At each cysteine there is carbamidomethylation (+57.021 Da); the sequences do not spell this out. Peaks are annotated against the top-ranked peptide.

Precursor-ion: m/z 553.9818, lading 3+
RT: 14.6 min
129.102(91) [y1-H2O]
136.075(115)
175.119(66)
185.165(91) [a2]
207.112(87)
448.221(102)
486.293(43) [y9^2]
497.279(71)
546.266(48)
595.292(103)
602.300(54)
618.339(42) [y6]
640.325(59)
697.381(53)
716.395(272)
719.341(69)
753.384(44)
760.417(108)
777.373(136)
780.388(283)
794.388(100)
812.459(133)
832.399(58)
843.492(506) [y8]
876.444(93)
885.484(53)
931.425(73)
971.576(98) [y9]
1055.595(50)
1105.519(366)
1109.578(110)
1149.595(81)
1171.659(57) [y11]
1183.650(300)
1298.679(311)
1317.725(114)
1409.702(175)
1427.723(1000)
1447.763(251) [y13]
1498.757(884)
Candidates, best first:
1. VIEFAEKPKGEALTK (fairly confident)
Mods: none; Elemental formula: C76H126N18O23; Calculated mass: 1658.9243 Da; Explained intensity: 17%; Cleavages seen: 5 of 14; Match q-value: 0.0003; Order taken from the database: V1-I2, E3-F4, A5-E6, P8-K9, G10-K15

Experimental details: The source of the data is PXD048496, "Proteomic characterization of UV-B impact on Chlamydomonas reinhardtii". This sample is of Chlamydomonas reinhardtii origin. Digested with trypsin. Data were collected on Q Exactive HF.